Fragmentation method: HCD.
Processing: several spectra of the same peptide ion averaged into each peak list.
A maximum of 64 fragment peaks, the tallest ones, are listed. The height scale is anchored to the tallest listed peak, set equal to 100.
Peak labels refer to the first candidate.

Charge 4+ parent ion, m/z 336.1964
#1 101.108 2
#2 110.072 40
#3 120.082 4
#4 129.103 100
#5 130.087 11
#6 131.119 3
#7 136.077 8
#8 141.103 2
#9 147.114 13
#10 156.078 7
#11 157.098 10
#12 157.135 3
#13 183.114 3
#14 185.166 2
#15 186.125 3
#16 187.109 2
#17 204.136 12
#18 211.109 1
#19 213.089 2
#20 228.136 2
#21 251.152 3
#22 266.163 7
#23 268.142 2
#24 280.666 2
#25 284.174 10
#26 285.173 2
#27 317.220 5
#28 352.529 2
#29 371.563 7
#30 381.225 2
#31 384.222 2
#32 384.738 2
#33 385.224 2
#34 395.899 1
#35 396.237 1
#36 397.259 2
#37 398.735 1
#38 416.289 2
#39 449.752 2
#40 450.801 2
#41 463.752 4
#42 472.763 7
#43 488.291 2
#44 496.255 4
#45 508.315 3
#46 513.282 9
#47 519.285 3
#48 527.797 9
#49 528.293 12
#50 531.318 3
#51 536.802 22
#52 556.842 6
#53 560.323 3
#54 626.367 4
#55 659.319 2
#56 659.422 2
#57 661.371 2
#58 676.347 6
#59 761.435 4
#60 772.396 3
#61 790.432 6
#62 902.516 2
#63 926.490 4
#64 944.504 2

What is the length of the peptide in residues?
Residue count: 11.

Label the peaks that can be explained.
147.114 (y1 +K), 284.174 (y2 +H), 397.259 (y3 +L), 560.323 (y4 +Y), 280.666 (y4^2), 536.802 (y8^2), 395.899 (y9^3 +I), 157.098 (b2 +GV), 130.087 (y1-NH3), 266.163 (y2-H2O), 527.797 (y8-H2O^2), 528.293 (y8-NH3^2), 129.103 (a2), 251.152 (LH internal), 285.173 (QR internal), 385.224 (RLD internal), 513.282 (QRLD internal), 101.108 (imm K), 110.072 (imm H), 136.077 (imm Y), 396.237 (y9^3 iso1)

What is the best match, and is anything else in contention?
* GVIQRLDYLHK [99%]

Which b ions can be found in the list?
b2.

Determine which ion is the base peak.
The peak at m/z 129.103 is a2: the first 2 residues (GV), charge 1+, minus CO.